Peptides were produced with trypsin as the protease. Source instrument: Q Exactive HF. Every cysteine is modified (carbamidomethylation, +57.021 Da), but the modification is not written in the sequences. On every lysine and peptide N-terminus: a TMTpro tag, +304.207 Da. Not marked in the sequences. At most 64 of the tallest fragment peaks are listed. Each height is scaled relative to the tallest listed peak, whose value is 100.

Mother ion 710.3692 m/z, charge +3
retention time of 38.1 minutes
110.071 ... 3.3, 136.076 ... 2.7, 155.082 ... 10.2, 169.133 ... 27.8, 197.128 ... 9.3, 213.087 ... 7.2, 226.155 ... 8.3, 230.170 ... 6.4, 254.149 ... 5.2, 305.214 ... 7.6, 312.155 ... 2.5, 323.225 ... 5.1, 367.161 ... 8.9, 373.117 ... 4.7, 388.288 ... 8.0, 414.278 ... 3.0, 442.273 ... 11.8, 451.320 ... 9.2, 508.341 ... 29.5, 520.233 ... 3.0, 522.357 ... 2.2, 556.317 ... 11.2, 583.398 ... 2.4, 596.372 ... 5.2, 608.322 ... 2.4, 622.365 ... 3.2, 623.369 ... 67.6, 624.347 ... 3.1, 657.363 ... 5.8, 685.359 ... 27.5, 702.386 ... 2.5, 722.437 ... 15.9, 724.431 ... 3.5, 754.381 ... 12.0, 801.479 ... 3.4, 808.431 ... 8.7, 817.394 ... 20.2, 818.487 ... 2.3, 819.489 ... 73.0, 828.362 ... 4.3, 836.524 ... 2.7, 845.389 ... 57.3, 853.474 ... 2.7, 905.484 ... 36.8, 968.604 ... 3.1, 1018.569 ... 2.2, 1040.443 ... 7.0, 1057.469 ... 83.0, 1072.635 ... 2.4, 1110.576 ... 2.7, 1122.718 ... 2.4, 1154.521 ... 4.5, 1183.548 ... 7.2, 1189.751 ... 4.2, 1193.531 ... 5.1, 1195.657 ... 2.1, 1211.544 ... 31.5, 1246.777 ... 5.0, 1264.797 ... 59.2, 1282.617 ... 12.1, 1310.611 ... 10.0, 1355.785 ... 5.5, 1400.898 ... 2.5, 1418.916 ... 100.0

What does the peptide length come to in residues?
Its length is 14 residues.

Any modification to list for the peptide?
Yes, namely deamidation on N12.

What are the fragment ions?
110.07	immonium H
155.08	internal-PG
169.13	internal-VP-28
197.13	internal-VP
213.09	internal-PD
254.15	internal-PGV
305.21	cleaved tag
312.16	internal-PVN[Deamidated]
367.16	internal-PDPG
373.12	internal-CPD
414.28	a1
442.27	b1
451.32	y1
508.34	y2
520.23	b6-18(2+)
556.32	b2
623.37	y3
657.36	a3
685.36	b3
722.44	y4
817.39	a4
819.49	y5
828.36	b4-17
845.39	b4
1040.44	b6-17
1057.47	b6
1072.64	y8
1154.52	b7
1183.55	a8
1193.53	b8-18
1211.54	b8
1282.62	a9
1310.61	b9

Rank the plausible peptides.
#1 HNECPDPGVPVN[Deamidated]GK - almost certain, 99%

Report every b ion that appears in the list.
b1, b2, b3, b4, b6, b7, b8 and b9.

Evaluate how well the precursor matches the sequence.
By calculation the m/z is 710.3696, which means an error of -0.5 ppm.